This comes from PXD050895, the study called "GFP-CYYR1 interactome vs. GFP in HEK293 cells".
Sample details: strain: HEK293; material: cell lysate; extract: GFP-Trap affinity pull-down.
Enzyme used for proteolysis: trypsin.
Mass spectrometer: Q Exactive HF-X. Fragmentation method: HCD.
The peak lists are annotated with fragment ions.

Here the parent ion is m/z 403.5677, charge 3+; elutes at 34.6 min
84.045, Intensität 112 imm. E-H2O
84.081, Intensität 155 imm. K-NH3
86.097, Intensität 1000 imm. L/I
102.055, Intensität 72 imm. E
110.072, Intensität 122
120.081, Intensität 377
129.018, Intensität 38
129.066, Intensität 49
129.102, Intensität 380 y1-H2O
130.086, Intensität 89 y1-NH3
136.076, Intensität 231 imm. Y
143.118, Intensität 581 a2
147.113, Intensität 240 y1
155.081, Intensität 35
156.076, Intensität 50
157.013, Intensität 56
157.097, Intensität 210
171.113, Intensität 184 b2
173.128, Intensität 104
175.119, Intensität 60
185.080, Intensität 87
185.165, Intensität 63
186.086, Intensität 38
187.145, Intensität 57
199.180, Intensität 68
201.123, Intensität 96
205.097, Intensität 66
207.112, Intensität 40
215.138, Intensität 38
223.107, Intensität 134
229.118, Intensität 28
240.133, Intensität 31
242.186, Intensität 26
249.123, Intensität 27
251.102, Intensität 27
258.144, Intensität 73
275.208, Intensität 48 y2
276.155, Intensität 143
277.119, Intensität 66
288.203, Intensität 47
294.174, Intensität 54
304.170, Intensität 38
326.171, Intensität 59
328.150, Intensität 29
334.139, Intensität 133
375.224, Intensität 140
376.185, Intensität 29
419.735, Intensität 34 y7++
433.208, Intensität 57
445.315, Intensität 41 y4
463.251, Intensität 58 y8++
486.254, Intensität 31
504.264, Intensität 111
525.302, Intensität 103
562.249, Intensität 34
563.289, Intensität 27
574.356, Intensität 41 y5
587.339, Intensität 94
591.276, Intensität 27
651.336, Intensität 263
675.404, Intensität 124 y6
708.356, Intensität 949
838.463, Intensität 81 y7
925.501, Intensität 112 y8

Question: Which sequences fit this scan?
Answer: AVISYTEGLKK
How sure: near certain
Likely co-fragmented peptide: VGFEVEK (2+, m/z 404.22): 157.097 = b2 | 276.155 = y2 | 375.224 = y3 | 433.208 = b4 | 504.264 = y4 | 651.336 = y5 | 708.356 = y6